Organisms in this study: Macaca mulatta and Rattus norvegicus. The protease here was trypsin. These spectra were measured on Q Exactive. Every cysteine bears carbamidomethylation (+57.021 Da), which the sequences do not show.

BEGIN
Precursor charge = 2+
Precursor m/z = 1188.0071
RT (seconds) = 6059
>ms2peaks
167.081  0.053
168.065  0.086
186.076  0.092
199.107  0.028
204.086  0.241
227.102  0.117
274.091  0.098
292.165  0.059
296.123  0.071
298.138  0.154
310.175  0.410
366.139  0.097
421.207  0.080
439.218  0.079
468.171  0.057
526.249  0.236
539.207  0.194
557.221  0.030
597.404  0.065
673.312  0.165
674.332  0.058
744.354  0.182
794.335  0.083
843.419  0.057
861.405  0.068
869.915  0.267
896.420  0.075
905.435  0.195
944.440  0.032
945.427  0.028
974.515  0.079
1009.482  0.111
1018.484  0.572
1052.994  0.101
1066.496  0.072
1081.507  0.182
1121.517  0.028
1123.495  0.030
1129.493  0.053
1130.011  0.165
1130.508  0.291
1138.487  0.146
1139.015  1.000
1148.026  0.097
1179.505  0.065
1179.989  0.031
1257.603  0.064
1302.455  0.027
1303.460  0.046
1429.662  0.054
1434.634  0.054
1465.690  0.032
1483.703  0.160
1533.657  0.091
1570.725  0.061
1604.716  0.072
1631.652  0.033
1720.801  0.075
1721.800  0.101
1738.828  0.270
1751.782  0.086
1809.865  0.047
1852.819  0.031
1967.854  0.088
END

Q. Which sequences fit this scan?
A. DGS(ph)PEAPASPEREEVAFSEYK
Confidence in the match: near certain, 99%
Next best: none

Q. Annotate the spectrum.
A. {"199.107": "internal-PE-CO", "227.102": "internal-PE", "292.165": "y2-H2O+", "298.138": "internal-PEA", "310.175": "y2+", "421.207": "y3-H2O+", "439.218": "y3+", "468.171": "b5-H3PO4+", "526.249": "y4+", "539.207": "b6-H3PO4+", "673.312": "y5+", "744.354": "y6+", "794.335": "b9-H3PO4+", "843.419": "y7+", "861.405": "y15-NH3++", "869.915": "y15++", "896.420": "y16-H2O++", "905.435": "y16++", "1009.482": "y18-H2O++", "1018.484": "y18++", "1052.994": "y19-H3PO4++", "1081.507": "y20-H3PO4++", "1139.015": "prec-H3PO4++", "1179.505": "prec-NH3++", "1257.603": "y10+", "1465.690": "y12-H2O+", "1483.703": "y12+", "1570.725": "y13+", "1604.716": "b16-H3PO4+", "1631.652": "b15+", "1720.801": "y15-H2O+", "1721.800": "y15-NH3+", "1738.828": "y15+", "1751.782": "b17-H3PO4+", "1809.865": "y16+", "1967.854": "b19-H3PO4+"}

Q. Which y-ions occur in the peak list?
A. y2, y3, y4, y5, y6, y7, y10, y12, y13, y15, y16 and y18.

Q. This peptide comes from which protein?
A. Microtubule-associated protein (MAP2, F6Y384, Macaca mulatta), residues 1345 to 1365; the same sequence is also encoded elsewhere (other genes: 1).